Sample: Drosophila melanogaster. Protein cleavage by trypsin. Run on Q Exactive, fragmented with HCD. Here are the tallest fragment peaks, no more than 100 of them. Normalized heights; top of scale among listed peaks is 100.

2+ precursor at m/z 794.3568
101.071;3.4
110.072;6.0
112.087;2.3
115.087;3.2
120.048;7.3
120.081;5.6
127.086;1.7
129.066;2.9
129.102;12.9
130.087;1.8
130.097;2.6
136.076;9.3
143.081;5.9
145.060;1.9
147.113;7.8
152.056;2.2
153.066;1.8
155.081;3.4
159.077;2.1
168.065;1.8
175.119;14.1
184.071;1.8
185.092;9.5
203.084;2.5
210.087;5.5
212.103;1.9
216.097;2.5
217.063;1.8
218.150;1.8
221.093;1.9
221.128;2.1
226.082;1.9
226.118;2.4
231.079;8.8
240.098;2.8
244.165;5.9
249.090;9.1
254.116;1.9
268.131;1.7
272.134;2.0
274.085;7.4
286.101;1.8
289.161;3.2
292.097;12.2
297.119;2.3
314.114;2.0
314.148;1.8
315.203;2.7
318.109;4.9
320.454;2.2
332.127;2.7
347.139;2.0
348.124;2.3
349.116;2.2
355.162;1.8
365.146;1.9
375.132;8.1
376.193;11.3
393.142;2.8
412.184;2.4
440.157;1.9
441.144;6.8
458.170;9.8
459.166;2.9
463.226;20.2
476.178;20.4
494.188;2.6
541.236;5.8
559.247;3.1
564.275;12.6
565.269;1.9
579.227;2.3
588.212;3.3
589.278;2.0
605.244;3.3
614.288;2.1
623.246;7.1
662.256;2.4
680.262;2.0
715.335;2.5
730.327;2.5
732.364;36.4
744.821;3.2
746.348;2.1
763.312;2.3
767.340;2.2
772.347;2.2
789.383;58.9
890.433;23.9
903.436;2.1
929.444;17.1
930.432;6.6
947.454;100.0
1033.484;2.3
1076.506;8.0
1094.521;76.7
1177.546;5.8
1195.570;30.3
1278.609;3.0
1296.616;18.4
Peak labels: 175.119 y1, 289.161 y2, 376.193 y3, 463.226 y4, 564.275 y5, 732.364 y7, 789.383 y8, 890.433 y9, 947.454 y10, 1094.521 y11, 1195.570 y12, 1296.616 y13, 145.060 b2, 292.097 b3, 393.142 b4, 494.188 b5, 272.134 y2-NH3, 715.335 y7-NH3, 929.444 y10-H2O, 930.432 y10-NH3, 1076.506 y11-H2O, 589.278 y12-H2O++, 1278.609 y13-H2O, 274.085 b3-H2O, 375.132 b4-H2O, 476.178 b5-H2O, 623.246 b6-H2O, 365.146 a4, 127.086 GP-CO internal, 155.081 GP internal, 159.077 GT internal, 216.097 GTG internal, 221.093 M(ox)T-CO internal, 226.118 GPA internal, 231.079 M(ox)T-H2O internal, 249.090 M(ox)T internal, 112.087 immonium R-NH3, 120.081 immonium F
Peptide call: GSM(ox)TTFGTGPATSSNR - 99%
Modifications: oxidation on M3
Calculated mass: 1586.6995 Da
Error: -0.3 ppm
Bonds covered: 13 of 15
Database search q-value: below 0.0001
Neutral mass: 1586.699 Da